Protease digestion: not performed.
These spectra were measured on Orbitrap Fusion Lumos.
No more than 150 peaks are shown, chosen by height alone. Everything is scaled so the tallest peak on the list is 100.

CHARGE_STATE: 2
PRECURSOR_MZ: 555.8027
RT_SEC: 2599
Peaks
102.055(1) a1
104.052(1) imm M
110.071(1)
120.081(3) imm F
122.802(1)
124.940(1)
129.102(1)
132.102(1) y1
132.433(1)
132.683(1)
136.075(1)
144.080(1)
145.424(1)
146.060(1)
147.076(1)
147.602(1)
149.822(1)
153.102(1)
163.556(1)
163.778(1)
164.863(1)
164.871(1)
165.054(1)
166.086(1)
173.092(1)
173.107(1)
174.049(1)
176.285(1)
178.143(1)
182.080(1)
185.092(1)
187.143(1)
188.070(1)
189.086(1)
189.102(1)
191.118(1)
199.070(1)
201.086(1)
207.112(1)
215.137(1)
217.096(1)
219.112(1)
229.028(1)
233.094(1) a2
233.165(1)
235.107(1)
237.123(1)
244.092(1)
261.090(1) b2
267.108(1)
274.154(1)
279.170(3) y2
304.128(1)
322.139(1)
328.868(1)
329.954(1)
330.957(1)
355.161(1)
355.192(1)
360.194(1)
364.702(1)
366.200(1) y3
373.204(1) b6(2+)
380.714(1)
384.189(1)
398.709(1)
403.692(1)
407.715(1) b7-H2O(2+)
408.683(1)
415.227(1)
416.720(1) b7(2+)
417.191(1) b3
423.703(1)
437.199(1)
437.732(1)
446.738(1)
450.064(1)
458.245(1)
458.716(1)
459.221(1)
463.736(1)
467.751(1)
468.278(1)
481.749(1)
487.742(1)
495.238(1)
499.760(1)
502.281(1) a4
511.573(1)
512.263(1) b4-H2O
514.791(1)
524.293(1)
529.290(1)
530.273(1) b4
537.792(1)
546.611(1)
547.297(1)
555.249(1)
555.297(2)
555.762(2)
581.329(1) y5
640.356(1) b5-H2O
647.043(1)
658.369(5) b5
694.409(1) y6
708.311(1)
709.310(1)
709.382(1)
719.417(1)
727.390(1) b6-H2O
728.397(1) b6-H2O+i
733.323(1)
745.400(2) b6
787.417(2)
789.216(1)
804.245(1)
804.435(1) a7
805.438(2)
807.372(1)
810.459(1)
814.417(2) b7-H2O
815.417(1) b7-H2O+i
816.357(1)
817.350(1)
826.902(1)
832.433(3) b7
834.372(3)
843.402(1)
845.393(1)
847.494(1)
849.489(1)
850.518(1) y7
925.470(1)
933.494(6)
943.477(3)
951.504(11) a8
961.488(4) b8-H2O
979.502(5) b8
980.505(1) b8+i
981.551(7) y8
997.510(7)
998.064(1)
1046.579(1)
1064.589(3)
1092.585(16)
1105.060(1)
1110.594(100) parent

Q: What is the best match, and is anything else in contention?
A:
  EMRLKSSFL, almost certain